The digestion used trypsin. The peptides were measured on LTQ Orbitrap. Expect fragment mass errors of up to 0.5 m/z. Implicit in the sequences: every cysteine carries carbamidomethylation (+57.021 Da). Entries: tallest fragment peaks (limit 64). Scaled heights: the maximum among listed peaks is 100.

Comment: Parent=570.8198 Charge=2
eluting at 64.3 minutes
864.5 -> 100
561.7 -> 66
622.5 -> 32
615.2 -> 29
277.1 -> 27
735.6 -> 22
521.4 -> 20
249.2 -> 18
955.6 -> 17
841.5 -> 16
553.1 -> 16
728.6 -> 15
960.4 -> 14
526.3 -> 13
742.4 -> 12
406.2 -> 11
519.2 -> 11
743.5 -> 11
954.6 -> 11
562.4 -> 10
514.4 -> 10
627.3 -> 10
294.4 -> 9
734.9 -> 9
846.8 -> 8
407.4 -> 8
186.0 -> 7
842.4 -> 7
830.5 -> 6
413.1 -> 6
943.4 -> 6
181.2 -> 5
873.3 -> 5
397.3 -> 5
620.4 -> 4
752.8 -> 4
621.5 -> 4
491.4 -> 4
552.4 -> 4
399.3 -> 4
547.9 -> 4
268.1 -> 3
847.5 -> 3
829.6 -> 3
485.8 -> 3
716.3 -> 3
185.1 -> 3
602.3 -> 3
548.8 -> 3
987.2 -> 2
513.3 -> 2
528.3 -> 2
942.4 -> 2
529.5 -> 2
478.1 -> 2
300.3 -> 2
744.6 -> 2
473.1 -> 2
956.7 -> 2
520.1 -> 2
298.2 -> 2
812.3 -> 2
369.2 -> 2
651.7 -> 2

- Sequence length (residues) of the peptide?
  9 residues long.

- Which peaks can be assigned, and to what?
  {"y1": 181.2, "y2": 294.4, "y4": 521.4, "y5": 622.5, "y6": 735.6, "y7": 864.5, "b2": 277.1, "b3": 406.2, "b4": 519.2, "b5": 620.4, "b8": 960.4, "b5-H2O": 602.3, "b6-H2O": 716.3, "b7-NH3": 830.5, "b8-NH3": 943.4, "a2": 249.2, "a4": 491.4, "parent-H2O(2+)": 561.7, "b4+i": 520.1}

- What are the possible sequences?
  FEELTNLIR[+6.0201] (confidence 99%)

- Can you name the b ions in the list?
  b2, b3, b4, b5 and b8.

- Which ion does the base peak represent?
  Peak at m/z 864.5, assigned y7: the last 7 residues (ELTNLIR), charge 1+.